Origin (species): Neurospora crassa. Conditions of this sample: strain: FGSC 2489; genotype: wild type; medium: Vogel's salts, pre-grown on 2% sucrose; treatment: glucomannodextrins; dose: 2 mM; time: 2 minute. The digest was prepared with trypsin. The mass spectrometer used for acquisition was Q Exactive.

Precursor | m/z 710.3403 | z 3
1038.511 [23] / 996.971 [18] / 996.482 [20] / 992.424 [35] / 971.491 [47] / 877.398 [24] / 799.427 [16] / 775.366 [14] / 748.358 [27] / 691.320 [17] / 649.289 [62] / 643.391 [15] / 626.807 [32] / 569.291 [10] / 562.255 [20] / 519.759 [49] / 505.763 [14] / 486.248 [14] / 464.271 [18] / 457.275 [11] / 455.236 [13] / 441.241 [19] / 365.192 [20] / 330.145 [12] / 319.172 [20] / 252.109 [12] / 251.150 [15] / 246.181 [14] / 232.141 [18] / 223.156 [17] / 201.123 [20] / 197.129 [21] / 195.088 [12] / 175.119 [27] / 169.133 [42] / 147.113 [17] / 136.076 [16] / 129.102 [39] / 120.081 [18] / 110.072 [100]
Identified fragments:
mz,ion
175.119,y1
232.141,y2
562.255,y5
649.289,y6
748.358,y7
877.398,y8
992.424,y9
996.482,y19^2
195.088,b2
252.109,b3
455.236,b9^2
1038.511,b10
519.759,b10^2
569.291,b11^2
626.807,b12^2
691.320,b13^2
775.366,b15-H2O^2
110.072,imm(H)
120.081,imm(F)
Matches:
#1 HGGRPIGSFEVDEVSSNEGR 99%
Formula: C88H137N29O33; Share of listed intensity explained: 56%; Measured neutral mass: 2127.999 Da